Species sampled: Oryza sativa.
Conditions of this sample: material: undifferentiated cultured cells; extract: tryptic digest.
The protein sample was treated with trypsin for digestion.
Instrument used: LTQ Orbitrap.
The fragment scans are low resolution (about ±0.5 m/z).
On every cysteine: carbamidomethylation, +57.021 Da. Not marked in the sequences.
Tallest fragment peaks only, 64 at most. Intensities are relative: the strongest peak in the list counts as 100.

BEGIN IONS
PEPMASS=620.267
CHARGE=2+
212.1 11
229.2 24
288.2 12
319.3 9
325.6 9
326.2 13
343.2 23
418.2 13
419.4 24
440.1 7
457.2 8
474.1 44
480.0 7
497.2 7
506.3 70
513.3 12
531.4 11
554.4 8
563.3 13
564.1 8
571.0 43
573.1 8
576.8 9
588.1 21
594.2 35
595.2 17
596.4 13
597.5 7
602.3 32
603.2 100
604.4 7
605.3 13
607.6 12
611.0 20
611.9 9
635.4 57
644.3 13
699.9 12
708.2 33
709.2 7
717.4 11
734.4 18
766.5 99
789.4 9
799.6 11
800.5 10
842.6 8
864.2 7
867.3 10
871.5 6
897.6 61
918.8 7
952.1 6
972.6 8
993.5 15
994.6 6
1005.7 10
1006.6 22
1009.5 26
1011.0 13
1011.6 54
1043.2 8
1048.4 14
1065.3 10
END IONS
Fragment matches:
288.2: y2
419.4: y3
506.3: y4
635.4: y5
766.5: y6
897.6: y7
1011.6: y8
563.3: y9²⁺
229.2: b2
343.2: b3
474.1: b4
605.3: b5
734.4: b6
993.5: y8-H2O
212.1: b2-NH3
326.2: b3-NH3
457.2: b4-NH3
717.4: b6-NH3
1048.4: b9-NH3
Proposed sequence: NNNMMESMLR, 0.99
Elemental formula: C47H82N16O17S3
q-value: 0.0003
Measured neutral mass: 1238.519 Da